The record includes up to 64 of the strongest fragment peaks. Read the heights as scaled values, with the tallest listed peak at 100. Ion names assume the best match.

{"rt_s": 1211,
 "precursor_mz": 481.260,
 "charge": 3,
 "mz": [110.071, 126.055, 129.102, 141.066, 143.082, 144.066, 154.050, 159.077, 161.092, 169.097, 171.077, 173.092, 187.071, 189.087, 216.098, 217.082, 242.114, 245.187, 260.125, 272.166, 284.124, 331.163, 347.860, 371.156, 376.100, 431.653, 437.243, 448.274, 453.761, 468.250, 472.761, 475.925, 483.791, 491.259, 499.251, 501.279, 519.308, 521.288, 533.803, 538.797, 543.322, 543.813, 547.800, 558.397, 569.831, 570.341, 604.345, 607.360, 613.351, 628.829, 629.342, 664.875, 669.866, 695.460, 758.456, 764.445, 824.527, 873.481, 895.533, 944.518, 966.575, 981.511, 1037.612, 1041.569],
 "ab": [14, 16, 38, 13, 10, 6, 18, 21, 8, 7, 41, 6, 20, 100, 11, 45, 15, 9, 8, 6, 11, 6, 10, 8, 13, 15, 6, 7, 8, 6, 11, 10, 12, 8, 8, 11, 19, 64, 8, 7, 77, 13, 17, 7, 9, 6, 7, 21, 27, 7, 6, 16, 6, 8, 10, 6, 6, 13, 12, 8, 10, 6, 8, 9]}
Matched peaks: y2+ +II at 245.187, y5+ +KGK at 558.397, y6+ +H at 695.460, y8+ +AE at 895.533, y8++ at 448.274, y9+ +A at 966.575, y9++ at 483.791, y10+ +A at 1037.612, y10++ at 519.308, y11++ +T at 569.831, y12++ +S at 613.351, b2+ +SE at 217.082, y12-H2O++ at 604.345, a2+ at 189.087, int STA-H2O at 242.114, int STA at 260.125, int STAA at 331.163, imm H at 110.071
Candidates, best first: {"SESTAAAEHKGKII": "confident"}
Modifications: none
Chemical formula: C61H104N18O22
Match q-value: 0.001
From protein: Phosphoenolpyruvate carboxykinase [GTP], mitochondrial (PCK2, Q16822)
Protein positions: 480-493
Protein's organism: Homo sapiens
Measured neutral mass: 1440.758 Da
Another precursor seems to contribute: GETNPADSKPGTIR/3 at m/z 481.58, with b2+ at 187.071, y5+ at 543.322, y7+ at 758.456, y8+ at 873.481, y9+ at 944.518, y10+ at 1041.569

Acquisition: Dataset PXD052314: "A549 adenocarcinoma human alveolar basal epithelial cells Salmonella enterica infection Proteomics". Species in the dataset: Escherichia coli and Homo sapiens. The sample: strain: A549; material: cells. Prep note: protease digestion skipped. Spectra were recorded on Orbitrap Exploris 480 using HCD fragmentation.